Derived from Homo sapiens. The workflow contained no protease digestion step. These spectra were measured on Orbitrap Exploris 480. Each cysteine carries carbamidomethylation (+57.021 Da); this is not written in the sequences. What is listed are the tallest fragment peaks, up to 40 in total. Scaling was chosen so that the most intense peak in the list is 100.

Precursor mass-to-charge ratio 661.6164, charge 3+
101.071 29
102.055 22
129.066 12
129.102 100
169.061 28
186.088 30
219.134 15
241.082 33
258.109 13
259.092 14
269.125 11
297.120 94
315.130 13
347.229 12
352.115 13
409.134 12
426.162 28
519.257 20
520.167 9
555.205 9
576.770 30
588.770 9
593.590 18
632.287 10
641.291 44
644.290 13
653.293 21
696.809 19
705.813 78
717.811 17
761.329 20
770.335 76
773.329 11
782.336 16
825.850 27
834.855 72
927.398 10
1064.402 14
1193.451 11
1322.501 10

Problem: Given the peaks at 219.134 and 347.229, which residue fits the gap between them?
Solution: With a residue mass of 128.095, lysine (K) matches the gap of 128.095.

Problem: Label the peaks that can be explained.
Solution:
219.13,y2 +LS
347.23,y3 +K
519.26,y9 2+
576.77,y10 2+ +D
641.29,y11 2+ +E
705.81,y12 2+ +E
770.34,y13 2+ +E
834.86,y14 2+ +E
927.40,y16 2+ +GQ
315.13,b3 +EGQ
632.29,y11-H2O 2+
696.81,y12-H2O 2+
761.33,y13-H2O 2+
825.85,y14-H2O 2+
169.06,b2-H2O
297.12,b3-H2O
426.16,b4-H2O
555.21,b5-H2O
102.06,a1
186.09,internal GQ
241.08,internal EE-H2O
258.11,internal QE
259.09,internal EE
101.07,immonium Q

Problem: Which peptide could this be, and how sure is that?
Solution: {"EGQEEEEDNRDSSMKLS": "near certain, 99%"}

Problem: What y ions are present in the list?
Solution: y2, y3, y9, y10, y11, y12, y13, y14 and y16.

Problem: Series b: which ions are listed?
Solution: b3.

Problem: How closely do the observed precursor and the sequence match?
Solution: With a calculated m/z of 661.6130, the error comes to +5.2 ppm.